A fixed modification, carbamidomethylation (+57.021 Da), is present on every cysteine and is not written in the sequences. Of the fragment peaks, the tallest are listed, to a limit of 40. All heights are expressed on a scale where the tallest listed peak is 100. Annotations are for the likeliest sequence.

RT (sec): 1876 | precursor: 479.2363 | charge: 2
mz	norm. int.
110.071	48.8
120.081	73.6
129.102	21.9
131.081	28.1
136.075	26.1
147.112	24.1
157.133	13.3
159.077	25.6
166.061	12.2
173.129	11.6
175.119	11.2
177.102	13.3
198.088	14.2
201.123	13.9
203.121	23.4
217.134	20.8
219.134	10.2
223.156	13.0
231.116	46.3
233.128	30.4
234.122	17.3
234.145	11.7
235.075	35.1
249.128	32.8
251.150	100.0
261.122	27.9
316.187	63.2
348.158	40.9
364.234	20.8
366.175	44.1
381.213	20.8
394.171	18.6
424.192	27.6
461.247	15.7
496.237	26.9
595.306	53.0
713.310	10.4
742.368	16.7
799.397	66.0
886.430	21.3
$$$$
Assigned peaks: immonium F at 120.08, y1-H2O at 129.10, a2 at 131.08, y1 at 147.11, b2 at 159.08, b3-H2O at 198.09, y2 at 234.15, y3 at 381.21, y4 at 496.24, y5 at 595.31, y6 at 742.37, y7 at 799.40, y8 at 886.43
Call: ASGFVDFSK [99%]
Theoretical neutral mass: 956.4603 Da
Error: -2.4 ppm
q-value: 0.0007
Specificity: one end was not made by the enzyme

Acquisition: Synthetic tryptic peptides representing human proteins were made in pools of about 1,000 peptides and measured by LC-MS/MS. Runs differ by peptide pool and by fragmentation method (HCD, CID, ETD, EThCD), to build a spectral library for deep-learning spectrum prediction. Fragmentation: HCD; instrument: Orbitrap Fusion ETD. Source: synthetic peptides.